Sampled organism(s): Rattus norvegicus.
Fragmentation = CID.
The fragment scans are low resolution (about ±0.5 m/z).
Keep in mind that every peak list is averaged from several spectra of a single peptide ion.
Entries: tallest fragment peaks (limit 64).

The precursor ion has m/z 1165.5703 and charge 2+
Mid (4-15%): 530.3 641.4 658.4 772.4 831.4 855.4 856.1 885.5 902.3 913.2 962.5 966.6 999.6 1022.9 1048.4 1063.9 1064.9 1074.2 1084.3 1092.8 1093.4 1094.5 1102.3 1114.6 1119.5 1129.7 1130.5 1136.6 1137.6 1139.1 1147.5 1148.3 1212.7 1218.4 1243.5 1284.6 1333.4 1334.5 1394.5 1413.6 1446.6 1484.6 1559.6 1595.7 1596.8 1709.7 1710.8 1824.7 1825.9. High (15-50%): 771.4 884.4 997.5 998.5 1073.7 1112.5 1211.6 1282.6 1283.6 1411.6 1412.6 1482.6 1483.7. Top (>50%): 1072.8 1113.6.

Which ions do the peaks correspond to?
530.3,y4
658.4,y5 +Q
771.4,y6 +L
884.4,y7 +L
997.5,y8 +L
1112.5,y9 +D
1211.6,y10 +V
1282.6,y11 +A
1411.6,y12 +E
1482.6,y13 +A
1595.7,y14 +L
1709.7,y15 +N
855.4,y15(2+)
1824.7,y16 +D
913.2,y16(2+)
962.5,y17(2+) +V
1072.8,y19(2+) +GY
1130.5,y20(2+) +D
1048.4,b10
1119.5,b11 +A
1218.4,b12 +V
1333.4,b13 +D
1446.6,b14 +L
1559.6,b15 +L
1094.5,y9-H2O
1394.5,y12-NH3
831.4,b8-NH3
902.3,b9-NH3
1102.3,b11-NH3
772.4,y6+i
885.5,y7+i
998.5,y8+i
1212.7,y10+i
1283.6,y11+i
1334.5,b13+i
1412.6,y12+i
1483.7,y13+i
1596.8,y14+i
1710.8,y15+i

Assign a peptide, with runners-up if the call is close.
1) ADGYVDNLAEAVDLLLQHMDK: almost certain, 99%